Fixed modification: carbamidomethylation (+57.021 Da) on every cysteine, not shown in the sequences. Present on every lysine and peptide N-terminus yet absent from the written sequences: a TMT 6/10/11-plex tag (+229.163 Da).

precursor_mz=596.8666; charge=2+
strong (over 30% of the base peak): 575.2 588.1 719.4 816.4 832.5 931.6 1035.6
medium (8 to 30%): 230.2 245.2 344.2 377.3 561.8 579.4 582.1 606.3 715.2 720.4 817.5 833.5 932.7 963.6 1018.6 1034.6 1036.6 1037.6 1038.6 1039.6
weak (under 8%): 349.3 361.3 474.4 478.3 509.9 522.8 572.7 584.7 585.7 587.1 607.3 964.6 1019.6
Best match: FTQLLVSR (confidence 0.99)
Mods: only the fixed ones; Theoretical neutral mass: 1191.7178 Da; Intensity explained: 56%; Cleavages seen: 7 of 7; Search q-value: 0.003; Protein: Peflin (PEF1, Q9UBV8); Organism: Homo sapiens; Order not shown by the fragments: none
Peak assignments:
y3: 361.3
y4: 474.4
y7: 816.4
b1: 377.3
b2: 478.3
b3: 606.3
b4: 719.4
b5: 832.5
b6: 931.6
b7: 1018.6
y2-NH3: 245.2
y3-NH3: 344.2
precursor-H2O++: 588.1
b3 13C: 607.3
b4 13C: 720.4
y7 13C: 817.5
b5 13C: 833.5
b6 13C: 932.7
b7 13C: 1019.6

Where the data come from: Source species: Homo sapiens. The sample: material: cells (streptavidin-enriched proximity-labeled proteins); genotype: doxycycline-inducible AT1R-APEX overexpression; extract: biotin-streptavidin enrichment; method: TMT multiplexed labeling, Orbitrap. Enzyme used for proteolysis: trypsin. The method of fragmentation was CID. Fragment tolerance: 0.5 m/z.